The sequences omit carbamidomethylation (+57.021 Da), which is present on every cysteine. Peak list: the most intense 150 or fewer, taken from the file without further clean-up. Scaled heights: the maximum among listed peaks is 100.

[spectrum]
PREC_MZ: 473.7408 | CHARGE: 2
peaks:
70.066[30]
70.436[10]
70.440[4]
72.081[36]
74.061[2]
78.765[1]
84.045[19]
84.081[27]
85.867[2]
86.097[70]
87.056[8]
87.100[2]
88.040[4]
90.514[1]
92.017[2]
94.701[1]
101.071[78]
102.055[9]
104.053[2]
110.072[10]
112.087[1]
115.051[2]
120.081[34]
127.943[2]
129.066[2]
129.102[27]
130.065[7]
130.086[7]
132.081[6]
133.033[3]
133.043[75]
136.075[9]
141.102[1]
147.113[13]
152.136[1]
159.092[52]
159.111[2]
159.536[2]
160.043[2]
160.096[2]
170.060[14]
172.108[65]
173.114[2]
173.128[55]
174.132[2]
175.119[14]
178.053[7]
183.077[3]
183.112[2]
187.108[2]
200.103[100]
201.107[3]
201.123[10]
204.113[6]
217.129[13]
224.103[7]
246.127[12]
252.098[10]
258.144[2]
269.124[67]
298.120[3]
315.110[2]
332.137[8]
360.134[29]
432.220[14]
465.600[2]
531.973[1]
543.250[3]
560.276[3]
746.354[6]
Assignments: 175.119 y1, 432.220 y4, 560.276 y5, 746.354 y6, 201.123 b2, 543.250 y5-NH3, 183.112 b2-H2O, 173.128 a2, 84.045 immonium E-H2O, 86.097 immonium L/I, 101.071 immonium Q, 102.055 immonium E, 112.087 immonium R-NH3, 159.092 immonium W, 87.100 immonium L/I+i, 174.132 a2+i
Suggested sequence: SLWQGAER, probability 45%; else something unlisted, probability 55%
Precursor neutral mass: 945.467 Da

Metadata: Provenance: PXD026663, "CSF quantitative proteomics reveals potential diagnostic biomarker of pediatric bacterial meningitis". Taxonomy: Homo sapiens. Recorded for this sample: material: cerebrospinal fluid. The digestion used trypsin. Data acquired on Q Exactive. The software merged each recognised isotope cluster into one peak at charge 1.